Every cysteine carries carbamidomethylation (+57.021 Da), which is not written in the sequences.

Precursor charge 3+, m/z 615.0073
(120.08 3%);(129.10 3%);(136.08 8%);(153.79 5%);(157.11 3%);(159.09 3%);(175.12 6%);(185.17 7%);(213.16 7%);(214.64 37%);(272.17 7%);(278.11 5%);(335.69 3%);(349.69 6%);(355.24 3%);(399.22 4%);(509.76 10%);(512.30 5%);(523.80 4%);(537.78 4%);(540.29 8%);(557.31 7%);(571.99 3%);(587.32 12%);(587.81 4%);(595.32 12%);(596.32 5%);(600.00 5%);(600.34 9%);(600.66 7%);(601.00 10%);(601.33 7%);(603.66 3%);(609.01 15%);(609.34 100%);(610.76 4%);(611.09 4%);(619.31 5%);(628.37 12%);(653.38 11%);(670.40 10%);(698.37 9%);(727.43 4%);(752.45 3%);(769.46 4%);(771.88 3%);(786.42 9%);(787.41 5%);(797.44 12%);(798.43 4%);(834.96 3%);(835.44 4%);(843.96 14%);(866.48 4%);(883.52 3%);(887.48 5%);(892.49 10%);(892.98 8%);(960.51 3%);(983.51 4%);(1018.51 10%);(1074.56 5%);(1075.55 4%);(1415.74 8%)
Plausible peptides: {"RLQNWVYNVLERPR": "99%"}
Theoretical neutral mass: 1842.0013 Da; Precursor mass error: -0.7 ppm; Bond coverage: 12 of 13; Measured neutral mass: 1842.000 Da
Marked peaks:
  136.08 immonium Y
  157.11 y(1)-18
  159.09 immonium W
  175.12 y(1)
  185.17 VL-28 internal
  213.16 VL internal
  214.64 y(3)^2
  272.17 y(2)
  278.11 YN internal
  349.69 b(5)^2
  399.22 b(6)^2
  512.30 b(4)
  523.80 y(8)^2
  537.78 b(8)^2
  540.29 y(4)-17
  557.31 y(4)
  587.32 b(9)^2
  609.01 precursor-18^3
  609.34 precursor-17^3
  653.38 y(5)-17
  670.40 y(5)
  698.37 b(5)
  752.45 y(6)-17
  769.46 y(6)
  786.42 b(12)^2
  787.41 y(12)^2
  797.44 b(6)
  834.96 b(13)^2
  835.44 y(13)-17^2
  843.96 y(13)^2
  866.48 y(7)-17
  883.52 y(7)
  960.51 b(7)
  1074.56 b(8)
  1415.74 b(11)

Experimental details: Experimental condition: run type: standard. The fragmentation method was HCD. Sample: chemically synthesised peptides.